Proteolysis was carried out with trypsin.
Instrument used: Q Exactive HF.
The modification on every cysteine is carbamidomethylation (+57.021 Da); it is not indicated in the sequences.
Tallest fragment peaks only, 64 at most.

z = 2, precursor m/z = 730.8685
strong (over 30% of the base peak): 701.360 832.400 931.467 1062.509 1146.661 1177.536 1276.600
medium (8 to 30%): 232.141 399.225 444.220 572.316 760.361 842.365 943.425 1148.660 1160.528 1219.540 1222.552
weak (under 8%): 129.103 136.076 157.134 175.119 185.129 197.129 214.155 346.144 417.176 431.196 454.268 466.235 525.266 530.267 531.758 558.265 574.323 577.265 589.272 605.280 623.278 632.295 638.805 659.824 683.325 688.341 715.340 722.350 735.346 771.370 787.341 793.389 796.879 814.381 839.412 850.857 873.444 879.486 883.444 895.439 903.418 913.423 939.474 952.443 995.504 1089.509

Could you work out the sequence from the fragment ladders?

Given a precursor m/z of 730.8685 and a charge of 2+, the neutral mass equals 1459.722 Da.

y fragments, read from the C-terminus, starting with one water and one proton (19.018):
y1 175.119: +156.101 = R
y2 232.141: +57.022 = G
y4 444.220: +212.079 = perhaps D + P (order unknown)
y5 572.316: +128.096 = K
y6 701.360: +129.044 = E
y7 832.400: +131.040 = M
y8 931.467: +99.067 = V
y9 1062.509: +131.042 = M
y10 1177.536: +115.027 = D
y11 1276.600: +99.064 = V
Delta (MH+ - last y): 184.13 = perhaps A + L/I (order unknown)

b ladder (N-terminus first), start = proton (1.007):
b2 185.129: +184.122 = perhaps A + L/I (order unknown)
b4 399.225: +214.096 = perhaps D + V (order unknown)
b5 530.267: +131.042 = M

Together the steps give (184.122 Da)VDMVMEK(212.079 Da)GR, with each open stretch written as its mass.

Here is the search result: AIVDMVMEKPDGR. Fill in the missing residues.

Gap 184.122 -> AI (184.121)
Gap 212.079 -> PD (212.080)
The whole peptide comes to 1459.716 Da, against 1459.722 measured.

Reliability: confident
Peak annotations:
  157.134 a2
  175.119 y1
  185.129 b2
  232.141 y2
  346.144 int. VDM
  399.225 b4
  444.220 y4
  466.235 y8++
  530.267 b5
  531.758 y9++
  572.316 y5
  589.272 y10++
  638.805 y11++
  701.360 y6
  722.350 parent-NH3++
  814.381 y7-H2O
  832.400 y7
  931.467 y8
  1062.509 y9
  1177.536 y10
  1276.600 y11